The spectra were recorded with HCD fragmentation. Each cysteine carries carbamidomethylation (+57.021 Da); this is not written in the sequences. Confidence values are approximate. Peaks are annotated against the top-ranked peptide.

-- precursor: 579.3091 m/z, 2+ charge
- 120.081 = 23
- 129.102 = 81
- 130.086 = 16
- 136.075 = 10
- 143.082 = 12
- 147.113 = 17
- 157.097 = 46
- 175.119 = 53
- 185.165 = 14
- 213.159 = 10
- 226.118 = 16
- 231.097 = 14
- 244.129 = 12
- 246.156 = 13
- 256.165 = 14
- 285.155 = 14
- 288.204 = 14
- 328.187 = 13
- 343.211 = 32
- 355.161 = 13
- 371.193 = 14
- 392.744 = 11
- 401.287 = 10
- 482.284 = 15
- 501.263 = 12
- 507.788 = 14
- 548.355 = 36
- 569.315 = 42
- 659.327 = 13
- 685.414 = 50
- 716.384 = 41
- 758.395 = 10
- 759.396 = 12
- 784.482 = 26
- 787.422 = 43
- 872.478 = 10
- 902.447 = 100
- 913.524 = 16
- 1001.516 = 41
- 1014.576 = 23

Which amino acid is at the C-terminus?
Arginine, i.e. R.

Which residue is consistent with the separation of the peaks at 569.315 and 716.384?
For a gap of 147.069, the match is phenylalanine (F), with residue mass 147.068.

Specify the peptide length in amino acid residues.
Peptide length = 10 residues.

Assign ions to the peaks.
175.119 y1 +R
246.156 y2 +A
482.284 y4 +HV
569.315 y5 +S
716.384 y6 +F
787.422 y7 +A
902.447 y8 +D
1001.516 y9 +V
501.263 y9²⁺
157.097 b1 +[Carbamyl]-L
256.165 b2 +V
371.193 b3 +D
129.102 a1
120.081 imm(F)

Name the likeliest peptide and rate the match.
[Carbamyl]-LVDAFSHVAR
Conf.: 99%

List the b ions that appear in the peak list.
b1, b2 and b3.

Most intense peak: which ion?
m/z 902.447 is labelled y8, which refers to the last 8 residues (DAFSHVAR), charge 1+.

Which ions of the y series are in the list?
y1, y2, y4, y5, y6, y7, y8 and y9.